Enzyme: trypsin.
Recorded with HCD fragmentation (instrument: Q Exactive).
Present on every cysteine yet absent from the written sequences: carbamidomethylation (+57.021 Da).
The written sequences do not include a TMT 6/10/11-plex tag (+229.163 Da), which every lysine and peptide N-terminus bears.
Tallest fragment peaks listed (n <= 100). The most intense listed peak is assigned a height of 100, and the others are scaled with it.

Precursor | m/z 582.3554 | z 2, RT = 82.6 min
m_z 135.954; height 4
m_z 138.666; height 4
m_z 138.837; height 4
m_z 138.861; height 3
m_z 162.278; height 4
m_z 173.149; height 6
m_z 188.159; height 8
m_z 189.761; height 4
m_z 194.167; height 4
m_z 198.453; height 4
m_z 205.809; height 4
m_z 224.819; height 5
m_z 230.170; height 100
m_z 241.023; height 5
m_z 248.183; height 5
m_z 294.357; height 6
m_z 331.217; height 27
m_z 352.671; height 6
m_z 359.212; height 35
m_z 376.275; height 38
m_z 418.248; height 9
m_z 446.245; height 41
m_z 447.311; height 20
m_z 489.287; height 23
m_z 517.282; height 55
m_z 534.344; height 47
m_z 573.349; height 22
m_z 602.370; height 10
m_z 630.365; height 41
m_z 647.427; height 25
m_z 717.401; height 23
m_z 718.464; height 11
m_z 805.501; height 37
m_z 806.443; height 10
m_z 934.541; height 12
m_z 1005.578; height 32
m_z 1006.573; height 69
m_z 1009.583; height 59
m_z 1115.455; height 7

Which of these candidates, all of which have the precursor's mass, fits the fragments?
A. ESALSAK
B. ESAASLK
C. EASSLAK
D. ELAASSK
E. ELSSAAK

Choose A, ESALSAK. The b and y ions that match come to 11 for A, 7 for B, 7 for C, 3 for D and 5 for E.

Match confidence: 99%
Identified fragments:
cleaved tag: 230.170
a1: 331.217
b1: 359.212
y1: 376.275
a2: 418.248
b2: 446.245
y2: 447.311
a3: 489.287
b3: 517.282
y3: 534.344
precursor-H2O++: 573.349
a4: 602.370
b4: 630.365
y4: 647.427
b5: 717.401
y5: 718.464
y6: 805.501